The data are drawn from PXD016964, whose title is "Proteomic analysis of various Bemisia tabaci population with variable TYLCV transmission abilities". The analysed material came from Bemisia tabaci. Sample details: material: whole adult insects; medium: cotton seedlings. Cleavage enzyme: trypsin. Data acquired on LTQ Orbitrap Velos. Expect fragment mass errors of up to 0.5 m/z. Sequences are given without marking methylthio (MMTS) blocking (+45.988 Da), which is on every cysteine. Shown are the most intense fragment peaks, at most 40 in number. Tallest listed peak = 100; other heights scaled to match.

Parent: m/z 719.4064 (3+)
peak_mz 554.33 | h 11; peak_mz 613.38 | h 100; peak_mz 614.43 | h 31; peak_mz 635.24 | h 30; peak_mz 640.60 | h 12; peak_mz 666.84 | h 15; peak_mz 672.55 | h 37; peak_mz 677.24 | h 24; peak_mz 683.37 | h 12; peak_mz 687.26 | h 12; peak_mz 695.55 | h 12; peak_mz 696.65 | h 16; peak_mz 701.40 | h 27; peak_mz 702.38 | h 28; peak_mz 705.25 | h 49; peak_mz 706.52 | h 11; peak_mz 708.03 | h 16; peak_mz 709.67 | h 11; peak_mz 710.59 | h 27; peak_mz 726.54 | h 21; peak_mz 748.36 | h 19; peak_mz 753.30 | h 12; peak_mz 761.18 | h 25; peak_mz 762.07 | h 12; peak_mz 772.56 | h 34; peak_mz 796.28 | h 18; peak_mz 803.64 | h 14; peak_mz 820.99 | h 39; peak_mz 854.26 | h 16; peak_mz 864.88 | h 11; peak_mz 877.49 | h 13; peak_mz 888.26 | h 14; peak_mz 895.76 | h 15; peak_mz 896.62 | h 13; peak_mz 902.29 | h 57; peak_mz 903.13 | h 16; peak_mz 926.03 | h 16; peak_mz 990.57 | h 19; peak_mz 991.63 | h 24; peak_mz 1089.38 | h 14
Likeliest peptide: GSLDYVIELVVNQLPDLIR, fairly high
Theoretical neutral mass: 2155.1889 Da | Intensity explained: 45% | Bonds covered: 9 of 18 | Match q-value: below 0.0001 | Protein: Hemolymph juvenile hormone binding protein (BEMITA_LOCUS12581, A0A9P0F6E2) | Position in protein: 558-576 | Taxon: Bemisia tabaci | Observed mass: 2155.197 Da | Stretches of unproven order: G1-V6, V11-Q13, D16-I18
Fragment ions:
peak_mz 554.33 | h 11 | assignment ?; peak_mz 613.38 | h 100 | assignment y5; peak_mz 614.43 | h 31 | assignment y5 iso1; peak_mz 635.24 | h 30 | assignment b6; peak_mz 640.60 | h 12 | assignment y11²⁺; peak_mz 666.84 | h 15 | assignment ?; peak_mz 672.55 | h 37 | assignment ?; peak_mz 677.24 | h 24 | assignment ?; peak_mz 683.37 | h 12 | assignment ?; peak_mz 687.26 | h 12 | assignment ?; peak_mz 695.55 | h 12 | assignment ?; peak_mz 696.65 | h 16 | assignment ?; peak_mz 701.40 | h 27 | assignment ?; peak_mz 702.38 | h 28 | assignment ?; peak_mz 705.25 | h 49 | assignment y12²⁺; peak_mz 706.52 | h 11 | assignment ?; peak_mz 708.03 | h 16 | assignment ?; peak_mz 709.67 | h 11 | assignment ?; peak_mz 710.59 | h 27 | assignment ?; peak_mz 726.54 | h 21 | assignment y6; peak_mz 748.36 | h 19 | assignment b7; peak_mz 753.30 | h 12 | assignment ?; peak_mz 761.18 | h 25 | assignment ?; peak_mz 762.07 | h 12 | assignment ?; peak_mz 772.56 | h 34 | assignment b14²⁺; peak_mz 796.28 | h 18 | assignment ?; peak_mz 803.64 | h 14 | assignment ?; peak_mz 820.99 | h 39 | assignment b15²⁺; peak_mz 854.26 | h 16 | assignment ?; peak_mz 864.88 | h 11 | assignment ?; peak_mz 877.49 | h 13 | assignment b8; peak_mz 888.26 | h 14 | assignment ?; peak_mz 895.76 | h 15 | assignment ?; peak_mz 896.62 | h 13 | assignment ?; peak_mz 902.29 | h 57 | assignment ?; peak_mz 903.13 | h 16 | assignment ?; peak_mz 926.03 | h 16 | assignment ?; peak_mz 990.57 | h 19 | assignment b9; peak_mz 991.63 | h 24 | assignment b18²⁺; peak_mz 1089.38 | h 14 | assignment b10